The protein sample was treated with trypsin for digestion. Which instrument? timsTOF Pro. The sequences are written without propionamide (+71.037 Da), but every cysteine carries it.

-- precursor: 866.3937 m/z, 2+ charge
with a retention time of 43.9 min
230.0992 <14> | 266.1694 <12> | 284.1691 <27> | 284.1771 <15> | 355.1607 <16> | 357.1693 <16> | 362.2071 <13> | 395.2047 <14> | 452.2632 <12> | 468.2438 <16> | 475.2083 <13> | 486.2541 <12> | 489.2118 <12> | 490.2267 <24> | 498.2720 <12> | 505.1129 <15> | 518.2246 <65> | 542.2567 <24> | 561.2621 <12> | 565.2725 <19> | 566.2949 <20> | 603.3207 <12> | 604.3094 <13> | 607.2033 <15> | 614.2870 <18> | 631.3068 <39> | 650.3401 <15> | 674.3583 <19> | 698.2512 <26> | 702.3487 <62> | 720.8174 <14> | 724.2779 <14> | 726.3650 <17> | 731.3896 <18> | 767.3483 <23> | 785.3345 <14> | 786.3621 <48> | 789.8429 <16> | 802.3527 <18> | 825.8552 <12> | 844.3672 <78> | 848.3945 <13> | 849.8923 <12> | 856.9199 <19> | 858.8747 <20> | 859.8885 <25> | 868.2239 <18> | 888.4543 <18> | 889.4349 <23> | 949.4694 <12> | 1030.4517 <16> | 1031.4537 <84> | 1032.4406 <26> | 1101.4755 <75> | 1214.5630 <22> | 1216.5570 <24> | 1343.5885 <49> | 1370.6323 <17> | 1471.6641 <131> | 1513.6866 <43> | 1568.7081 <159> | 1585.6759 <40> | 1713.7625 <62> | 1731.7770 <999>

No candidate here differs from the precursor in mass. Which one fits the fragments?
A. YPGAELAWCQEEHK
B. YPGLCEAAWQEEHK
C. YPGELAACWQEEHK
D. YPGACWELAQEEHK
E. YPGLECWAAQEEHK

Answer: A
The matched b and y ions number 13 for A, 5 for B, 9 for C, 6 for D and 5 for E.

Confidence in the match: 99%
Fragment assignments: {"y2": 284.1691, "internal PGAE": 355.1607, "y3-H2O": 395.2047, "internal PGAEL": 468.2438, "a5": 490.2267, "b5": 518.2246, "y4": 542.2567, "b6": 631.3068, "b7": 702.3487, "y6": 844.3672, "y7": 1030.4517, "y8": 1101.4755, "y9": 1214.5630, "y10": 1343.5885, "y12": 1471.6641, "y13": 1568.7081, "b13": 1585.6759, "precursor": 1731.7770}